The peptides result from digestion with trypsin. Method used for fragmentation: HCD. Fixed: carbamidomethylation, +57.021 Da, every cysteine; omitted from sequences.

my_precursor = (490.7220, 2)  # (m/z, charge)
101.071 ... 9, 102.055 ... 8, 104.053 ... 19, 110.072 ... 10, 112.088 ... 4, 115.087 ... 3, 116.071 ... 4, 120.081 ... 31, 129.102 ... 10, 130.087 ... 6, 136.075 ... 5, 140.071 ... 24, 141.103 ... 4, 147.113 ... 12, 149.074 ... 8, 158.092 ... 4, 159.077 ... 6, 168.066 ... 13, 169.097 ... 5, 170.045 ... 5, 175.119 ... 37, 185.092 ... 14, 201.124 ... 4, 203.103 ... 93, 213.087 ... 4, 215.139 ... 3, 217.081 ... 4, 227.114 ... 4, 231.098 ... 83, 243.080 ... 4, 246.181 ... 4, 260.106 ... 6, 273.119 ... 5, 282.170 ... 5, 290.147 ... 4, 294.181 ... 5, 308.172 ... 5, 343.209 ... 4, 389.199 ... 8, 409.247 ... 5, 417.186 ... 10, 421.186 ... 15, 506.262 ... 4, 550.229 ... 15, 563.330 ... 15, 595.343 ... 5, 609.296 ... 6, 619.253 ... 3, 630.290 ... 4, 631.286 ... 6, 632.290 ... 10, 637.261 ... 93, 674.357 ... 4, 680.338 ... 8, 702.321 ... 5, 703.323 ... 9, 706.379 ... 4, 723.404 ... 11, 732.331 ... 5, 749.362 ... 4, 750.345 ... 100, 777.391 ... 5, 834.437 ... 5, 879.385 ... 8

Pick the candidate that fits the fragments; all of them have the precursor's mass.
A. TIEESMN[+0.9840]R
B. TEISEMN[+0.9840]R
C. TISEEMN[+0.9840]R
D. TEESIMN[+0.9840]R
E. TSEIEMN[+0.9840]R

Pick B, TEISEMN[+0.9840]R. Matches (b and y ions) = 6 for A, 8 for B, 6 for C, 6 for D and 5 for E.

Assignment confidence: high
Peak annotations: 102.055 immonium E, 104.053 immonium M, 112.088 immonium R-NH3, 158.092 y1-NH3, 175.119 y1, 201.124 internal-IS, 203.103 a2, 213.087 b2-H2O, 217.081 internal-SE, 231.098 b2, 273.119 y2-NH3, 290.147 y2, 421.186 y3, 550.229 y4, 619.253 y5-H2O, 637.261 y5, 732.331 y6-H2O, 750.345 y6, 879.385 y7